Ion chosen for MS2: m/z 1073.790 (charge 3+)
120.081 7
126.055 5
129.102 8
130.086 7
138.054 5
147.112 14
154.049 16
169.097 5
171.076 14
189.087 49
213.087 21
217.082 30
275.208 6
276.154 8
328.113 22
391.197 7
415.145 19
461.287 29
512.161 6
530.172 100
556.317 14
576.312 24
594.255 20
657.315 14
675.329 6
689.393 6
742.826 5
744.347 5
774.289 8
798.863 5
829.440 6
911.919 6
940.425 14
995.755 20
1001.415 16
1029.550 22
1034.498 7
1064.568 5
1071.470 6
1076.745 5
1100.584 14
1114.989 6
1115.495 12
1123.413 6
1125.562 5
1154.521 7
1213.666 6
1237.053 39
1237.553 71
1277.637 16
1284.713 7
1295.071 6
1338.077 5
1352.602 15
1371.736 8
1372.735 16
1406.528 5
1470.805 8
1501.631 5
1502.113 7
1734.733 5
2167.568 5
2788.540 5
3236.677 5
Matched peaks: 147.112 = y1 +K, 275.208 = y2 +K, 461.287 = y3 +W, 576.312 = y4 +D, 689.393 = y5 +I, 1034.498 = y8 +GC(cam)Q, 1352.602 = y11 +GC(cam)T, 798.863 = y13^2+ +IM, 911.919 = y15^2+ +PE, 940.425 = y16^2+ +G, 1071.470 = y18^2+ +FD, 1114.989 = y19^2+ +S, 1237.053 = y21^2+ +PF, 1338.077 = y23^2+ +SD, 1501.631 = y26^2+ +PDD, 217.082 = b2 +SE, 129.102 = y1-H2O, 130.086 = y1-NH3, 189.087 = a2, 328.113 = int. PDD, 415.145 = int. PDDS, 530.172 = int. PDDSD, 594.255 = int. PFSFD, 120.081 = imm(F), 1115.495 = y19^2+ isotope, 1237.553 = y21^2+ isotope
Potential peptides:
- SEPDDSDPFSFDGPEIMGC(cam)TGC(cam)QIDWKK picked at isotope +1 | 90%
Calculated mass: 3217.3315 Da | Matched intensity: 61% | Protein: Nucleosome assembly protein 1-like 1 (NAP1L1, P55209) | Location: 237-264 | Protein's organism: Homo sapiens | Measured neutral mass: 3218.348 Da (M+1 peak) | Residues the ladder does not order: S1-E2, P3-D5, S6-D7, P8-F9, F11-D12, P14-E15, I16-M17, G18-T20, G21-Q23

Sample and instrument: The origin of the sample is Homo sapiens. Protease used: trypsin. Peptides were fragmented with HCD.